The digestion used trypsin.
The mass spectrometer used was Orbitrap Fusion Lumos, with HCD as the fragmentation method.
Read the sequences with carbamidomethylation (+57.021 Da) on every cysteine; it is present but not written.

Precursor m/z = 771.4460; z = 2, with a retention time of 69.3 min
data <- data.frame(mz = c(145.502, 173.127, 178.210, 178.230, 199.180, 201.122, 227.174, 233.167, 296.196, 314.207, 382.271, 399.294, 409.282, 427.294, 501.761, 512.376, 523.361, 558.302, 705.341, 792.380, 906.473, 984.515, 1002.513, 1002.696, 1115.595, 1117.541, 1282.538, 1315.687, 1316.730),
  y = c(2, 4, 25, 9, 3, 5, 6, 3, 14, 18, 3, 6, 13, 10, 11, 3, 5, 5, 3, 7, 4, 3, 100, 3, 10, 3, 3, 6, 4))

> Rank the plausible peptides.
LLSLLPLSCQK(gg)R
Estimated probability: 99%
Lower-ranked matches: none close

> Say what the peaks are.
  173.127 int. LS-28
  199.180 a(2)
  201.122 int. LS
  227.174 b(2)
  296.196 b(3)-18
  314.207 b(3)
  399.294 a(4)
  409.282 b(4)-18
  427.294 b(4)
  501.761 y(7)(2+)
  558.302 y(8)(2+)
  705.341 y(4)
  792.380 y(5)
  984.515 y(7)-18
  1002.513 y(7)
  1115.595 y(8)

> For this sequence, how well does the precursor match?
The error is +1.0 ppm relative to the theoretical m/z of 771.4452.

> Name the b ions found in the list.
b2, b3 and b4.